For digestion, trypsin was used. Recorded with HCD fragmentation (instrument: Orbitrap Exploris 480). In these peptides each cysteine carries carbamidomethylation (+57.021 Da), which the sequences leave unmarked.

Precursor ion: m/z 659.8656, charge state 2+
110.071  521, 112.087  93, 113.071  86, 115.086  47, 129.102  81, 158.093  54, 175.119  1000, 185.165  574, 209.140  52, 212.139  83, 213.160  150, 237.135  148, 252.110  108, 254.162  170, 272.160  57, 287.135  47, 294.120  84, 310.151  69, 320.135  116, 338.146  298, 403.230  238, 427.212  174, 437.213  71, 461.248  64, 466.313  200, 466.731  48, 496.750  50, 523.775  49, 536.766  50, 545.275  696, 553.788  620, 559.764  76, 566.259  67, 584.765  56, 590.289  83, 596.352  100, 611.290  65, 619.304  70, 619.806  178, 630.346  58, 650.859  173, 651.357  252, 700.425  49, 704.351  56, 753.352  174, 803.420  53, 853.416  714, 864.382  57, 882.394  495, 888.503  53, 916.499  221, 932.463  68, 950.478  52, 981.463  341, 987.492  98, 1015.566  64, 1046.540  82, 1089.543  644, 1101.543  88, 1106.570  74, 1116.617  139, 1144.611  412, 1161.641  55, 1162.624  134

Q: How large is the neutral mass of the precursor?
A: M = (m/z − 1.00728) × 2 = 1317.717 Da.

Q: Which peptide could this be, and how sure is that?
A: VIPRPHSEVER
Probability correct: 99%
Close rivals: n/a

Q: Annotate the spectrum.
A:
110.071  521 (Imm-H), 112.087  93 (Imm-R-NH3), 113.071  86 (?), 115.086  47 (?), 129.102  81 (?), 158.093  54 (y1-NH3), 175.119  1000 (y1), 185.165  574 (a2), 209.140  52 (?), 212.139  83 (?), 213.160  150 (b2), 237.135  148 (?), 252.110  108 (?), 254.162  170 (int. PR), 272.160  57 (?), 287.135  47 (y2-NH3), 294.120  84 (?), 310.151  69 (?), 320.135  116 (?), 338.146  298 (?), 403.230  238 (y3), 427.212  174 (y7++), 437.213  71 (?), 461.248  64 (?), 466.313  200 (b4), 466.731  48 (?), 496.750  50 (y8-NH3++), 523.775  49 (?), 536.766  50 (?), 545.275  696 (y9-NH3++), 553.788  620 (y9++), 559.764  76 (?), 566.259  67 (?), 584.765  56 (?), 590.289  83 (?), 596.352  100 (?), 611.290  65 (?), 619.304  70 (y5), 619.806  178 (?), 630.346  58 (?), 650.859  173 (parent-H2O++), 651.357  252 (parent-NH3++), 700.425  49 (b6), 704.351  56 (int. PRPHSE), 753.352  174 (?), 803.420  53 (?), 853.416  714 (y7), 864.382  57 (?), 882.394  495 (?), 888.503  53 (a8), 916.499  221 (b8), 932.463  68 (?), 950.478  52 (?), 981.463  341 (?), 987.492  98 (?), 1015.566  64 (b9), 1046.540  82 (?), 1089.543  644 (y9-NH3), 1101.543  88 (?), 1106.570  74 (y9), 1116.617  139 (a10), 1144.611  412 (b10), 1161.641  55 (?), 1162.624  134 (?)

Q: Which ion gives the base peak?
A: m/z 175.119 is due to y1, that is, the last residue (R), charge 1+.

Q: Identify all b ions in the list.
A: b2, b4, b6, b8, b9 and b10.